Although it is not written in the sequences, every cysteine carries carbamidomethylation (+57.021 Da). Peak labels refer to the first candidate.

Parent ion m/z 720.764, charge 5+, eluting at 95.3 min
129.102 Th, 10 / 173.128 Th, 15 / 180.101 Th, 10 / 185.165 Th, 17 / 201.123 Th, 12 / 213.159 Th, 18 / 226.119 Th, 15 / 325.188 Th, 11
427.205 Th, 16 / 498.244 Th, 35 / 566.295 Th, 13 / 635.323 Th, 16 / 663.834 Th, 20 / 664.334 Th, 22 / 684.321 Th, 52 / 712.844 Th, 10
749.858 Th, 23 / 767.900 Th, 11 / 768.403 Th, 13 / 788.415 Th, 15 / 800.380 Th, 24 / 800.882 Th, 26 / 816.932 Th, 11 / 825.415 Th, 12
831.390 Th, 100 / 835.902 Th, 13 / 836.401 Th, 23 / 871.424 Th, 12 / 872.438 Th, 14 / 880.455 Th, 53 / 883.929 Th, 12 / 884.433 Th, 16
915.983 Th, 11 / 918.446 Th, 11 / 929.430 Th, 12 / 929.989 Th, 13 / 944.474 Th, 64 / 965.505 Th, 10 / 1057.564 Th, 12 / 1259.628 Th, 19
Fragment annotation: a2 = 173.128, b2 = 201.123, int PQ = 226.119, int PQV = 325.188, y3 = 427.205, y4 = 498.244, b5 = 566.295, y10++ = 635.323, y11++ = 663.834, y11++ M+1 = 664.334, y5 = 684.321, y13++ = 749.858, b13++ = 767.900, b13++ M+1 = 768.403, y14++ = 800.380, y14++ M+1 = 800.882, y6 = 831.390, y15++ = 835.902, y15++ M+1 = 836.401, y16++ = 871.424, b15++ = 880.455, b16++ = 929.989, y7 = 944.474, b17++ = 965.505, y8 = 1057.564, b11 = 1259.628
Proposed sequence: VTVEHPDKLE[Dehydrated]EKFPQVAATGDGPDIIFWAHDR
Probability: 30%
Runners-up: VTVEHPDKLEE[Dehydrated]KFPQVAATGDGPDIIFWAHDR (30%); VTVEHPD[Dehydrated]KLEEKFPQVAATGDGPDIIFWAHDR (25%)
Source protein: Maltose/maltodextrin-binding periplasmic protein (malE, P0AEX9) | Location: 61-92

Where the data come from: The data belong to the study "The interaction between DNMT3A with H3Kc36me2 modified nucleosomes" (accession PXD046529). The biological source of the sample is Homo sapiens. Cross-linking mass spectrometry of recombinant DNMT3A1 (residues 1-427) bound to H3Kc36me2-modified nucleosomes, to map the interfaces between the methyltransferase and the nucleosome. All runs come from one cross-linked complex and are repeat injections or replicates, with no condition groups. Experimental condition: material: recombinant DNMT3A1 (1-427) in complex with H3Kc36me2 nucleosomes; treatment: EDC/sulfo-NHS cross-linking; extract: gel bands above DNMT3A1 1-427, tryptic digest. Cleaved with trypsin. For these measurements the instrument was Orbitrap Fusion Lumos.